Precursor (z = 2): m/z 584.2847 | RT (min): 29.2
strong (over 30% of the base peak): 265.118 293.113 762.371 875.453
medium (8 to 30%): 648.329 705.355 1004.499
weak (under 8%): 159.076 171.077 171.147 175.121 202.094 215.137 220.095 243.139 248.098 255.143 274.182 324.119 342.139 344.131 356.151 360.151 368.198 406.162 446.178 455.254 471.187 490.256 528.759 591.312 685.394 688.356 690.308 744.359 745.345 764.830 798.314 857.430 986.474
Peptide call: YEIGGGTSEVR
Assignment confidence: 99%
Modified residues: none
Precursor error: -1.6 ppm
Share of listed intensity explained: 83%
Specificity: one end was not made by the enzyme
Order not shown by the fragments: S8-V10
Assignments: 159.076 [internal GT], 175.121 [y1], 265.118 [a2], 293.113 [b2], 490.256 [y4], 591.312 [y5], 648.329 [y6], 705.355 [y7], 744.359 [y8-H2O], 745.345 [y8-NH3], 762.371 [y8], 875.453 [y9], 986.474 [y10-H2O], 1004.499 [y10]

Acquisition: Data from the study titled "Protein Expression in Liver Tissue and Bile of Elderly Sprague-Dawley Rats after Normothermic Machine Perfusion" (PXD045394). Organism of origin: Rattus norvegicus. Peptides were generated by digestion with trypsin. Analysis was carried out on impact II.